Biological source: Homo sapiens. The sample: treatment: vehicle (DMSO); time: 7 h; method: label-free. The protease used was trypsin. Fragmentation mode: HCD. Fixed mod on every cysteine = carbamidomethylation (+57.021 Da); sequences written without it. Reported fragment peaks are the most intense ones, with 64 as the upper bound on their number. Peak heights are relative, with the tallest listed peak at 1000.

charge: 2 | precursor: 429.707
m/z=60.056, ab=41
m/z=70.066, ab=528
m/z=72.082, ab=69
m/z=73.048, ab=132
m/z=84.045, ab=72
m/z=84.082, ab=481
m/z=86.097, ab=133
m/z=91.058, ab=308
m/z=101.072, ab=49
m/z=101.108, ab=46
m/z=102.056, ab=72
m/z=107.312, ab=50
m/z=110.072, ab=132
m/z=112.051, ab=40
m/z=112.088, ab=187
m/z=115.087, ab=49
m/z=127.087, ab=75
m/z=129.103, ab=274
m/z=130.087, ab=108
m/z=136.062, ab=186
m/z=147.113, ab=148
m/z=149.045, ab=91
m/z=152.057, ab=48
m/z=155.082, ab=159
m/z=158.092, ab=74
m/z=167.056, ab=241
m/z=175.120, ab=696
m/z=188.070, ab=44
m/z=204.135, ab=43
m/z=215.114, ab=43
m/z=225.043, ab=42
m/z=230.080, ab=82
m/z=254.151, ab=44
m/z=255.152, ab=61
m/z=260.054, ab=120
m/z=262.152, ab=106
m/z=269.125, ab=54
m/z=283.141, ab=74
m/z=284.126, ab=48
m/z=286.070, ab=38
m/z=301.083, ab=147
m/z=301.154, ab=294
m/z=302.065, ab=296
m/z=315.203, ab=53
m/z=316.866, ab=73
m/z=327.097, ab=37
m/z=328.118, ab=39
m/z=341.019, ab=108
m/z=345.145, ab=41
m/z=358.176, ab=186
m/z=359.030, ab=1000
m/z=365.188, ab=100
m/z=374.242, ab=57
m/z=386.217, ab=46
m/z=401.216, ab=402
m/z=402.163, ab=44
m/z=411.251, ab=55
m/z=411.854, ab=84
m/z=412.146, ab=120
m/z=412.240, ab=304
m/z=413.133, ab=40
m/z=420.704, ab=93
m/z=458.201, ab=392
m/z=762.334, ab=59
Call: ERGDPER [moderate, 70%]
Precursor neutral mass: 857.399 Da
Peak annotations: [(70.066, "imm P"), (84.045, "imm E-H2O"), (102.056, "a1"), (112.088, "imm R-NH3"), (158.092, "y1-NH3"), (175.120, "y1"), (269.125, "b2-NH3"), (365.188, "y6++"), (401.216, "y3"), (420.704, "p-H2O++"), (458.201, "b4")]